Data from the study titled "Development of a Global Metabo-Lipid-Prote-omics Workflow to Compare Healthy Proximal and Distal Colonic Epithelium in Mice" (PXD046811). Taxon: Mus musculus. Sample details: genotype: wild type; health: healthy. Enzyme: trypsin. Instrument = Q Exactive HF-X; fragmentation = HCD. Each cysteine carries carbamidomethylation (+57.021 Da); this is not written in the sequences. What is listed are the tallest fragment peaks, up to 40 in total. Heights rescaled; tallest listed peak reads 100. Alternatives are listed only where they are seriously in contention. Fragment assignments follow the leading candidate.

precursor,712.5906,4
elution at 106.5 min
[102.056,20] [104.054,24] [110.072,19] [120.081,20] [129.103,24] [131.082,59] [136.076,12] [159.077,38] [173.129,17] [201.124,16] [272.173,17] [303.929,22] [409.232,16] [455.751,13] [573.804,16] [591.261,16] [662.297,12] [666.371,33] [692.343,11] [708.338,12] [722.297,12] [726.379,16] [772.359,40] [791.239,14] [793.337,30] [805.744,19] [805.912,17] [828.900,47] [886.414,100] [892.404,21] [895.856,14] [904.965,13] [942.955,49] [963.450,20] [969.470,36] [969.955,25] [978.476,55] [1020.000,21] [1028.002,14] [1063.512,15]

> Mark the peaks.
y2+ +PR	272.17
y3+ +H	409.23
y6+ +GSI	666.37
y8++ +PF	455.75
y12++	692.34
y13++ +C	772.36
y14++ +L	828.90
y15++ +D	886.41
y16++ +I	942.96
y17++ +A	978.48
y18++ +V	1028.00
b5+	591.26
b6+ +M	722.30
b7+ +A	793.34
b8+ +V	892.40
b9+ +A	963.45
y17-H2O++	969.47
y17-NH3++	969.96
p-NH3++++	708.34
internal SI-CO	173.13
internal SI	201.12
internal PNTFMA	662.30
M immonium	104.05
H immonium	110.07
F immonium	120.08

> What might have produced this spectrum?
MPNTFMAVAIDLCDRDSPFGSIHPR - 98%

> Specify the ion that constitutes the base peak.
m/z: 886.414 | Ion: y15++ | Description: the last 15 residues (DLCDRDSPFGSIHPR), charge 2+

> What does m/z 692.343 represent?
The ion at m/z 692.343 is y12++, corresponding to the last 12 residues (DRDSPFGSIHPR), charge 2+.

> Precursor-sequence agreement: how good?
The deviation from the calculated m/z of 712.5898 is +1.1 ppm.

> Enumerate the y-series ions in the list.
y2, y3, y6, y8, y12, y13, y14, y15, y16, y17 and y18.